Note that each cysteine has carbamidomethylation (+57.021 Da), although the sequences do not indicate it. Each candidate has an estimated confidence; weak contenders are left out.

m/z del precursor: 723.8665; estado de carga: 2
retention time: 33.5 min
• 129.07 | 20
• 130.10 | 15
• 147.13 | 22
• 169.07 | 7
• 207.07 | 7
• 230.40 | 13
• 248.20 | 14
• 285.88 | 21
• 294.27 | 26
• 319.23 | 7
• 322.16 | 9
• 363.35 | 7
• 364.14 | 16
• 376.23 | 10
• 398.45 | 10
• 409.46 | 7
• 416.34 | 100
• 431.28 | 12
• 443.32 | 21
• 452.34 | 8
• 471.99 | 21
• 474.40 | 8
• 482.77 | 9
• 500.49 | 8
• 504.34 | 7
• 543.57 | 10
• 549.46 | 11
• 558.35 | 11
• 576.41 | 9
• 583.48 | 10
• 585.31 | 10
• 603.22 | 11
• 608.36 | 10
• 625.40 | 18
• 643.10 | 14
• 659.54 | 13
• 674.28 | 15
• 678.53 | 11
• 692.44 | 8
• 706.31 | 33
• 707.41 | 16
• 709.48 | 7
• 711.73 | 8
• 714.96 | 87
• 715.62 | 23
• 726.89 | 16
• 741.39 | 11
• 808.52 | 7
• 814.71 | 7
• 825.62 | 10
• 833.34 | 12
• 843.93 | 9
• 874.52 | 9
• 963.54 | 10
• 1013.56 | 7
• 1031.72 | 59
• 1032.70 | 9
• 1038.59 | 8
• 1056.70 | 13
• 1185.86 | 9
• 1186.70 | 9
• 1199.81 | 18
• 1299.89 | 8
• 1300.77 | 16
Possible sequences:
- ETCLERIEPATK	0.99
Modifications: only the fixed ones
Molecular formula: C60H103N17O22S
Calculated monoisotopic mass: 1445.7184 Da
Mass error: +0.0 ppm
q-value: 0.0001
Precursor neutral mass: 1445.718 Da
Fragment annotation:
| m/z | ion |
|---|---|
| 147.13 | y1 +K |
| 248.20 | y2 +T |
| 319.23 | y3 +A |
| 416.34 | y4 +P |
| 814.71 | y7 +RIE |
| 1056.70 | y9 +LE |
| 659.54 | y11++ +TC |
| 504.34 | b4 |
| 1031.72 | b8 |
| 1300.77 | b11 +PAT |
| 129.07 | y1-H2O |
| 1038.59 | y9-H2O |
| 1299.89 | y11-H2O |
| 1013.56 | b8-H2O |
| 363.35 | a3 |
| 1199.81 | b10 or y10-NH3 |
| 714.96 | prec-H2O++ |
| 1032.70 | b8 iso1 |

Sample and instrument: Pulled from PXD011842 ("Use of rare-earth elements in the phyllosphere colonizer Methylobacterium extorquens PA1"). Sampled organism(s): Methylorubrum extorquens PA1. The sample: strain: PA1; material: bacterial cells. The proteins underwent trypsin digestion. Instrument = Orbitrap Fusion; fragmentation = HCD. Fragment m/z values are accurate only to about 0.5.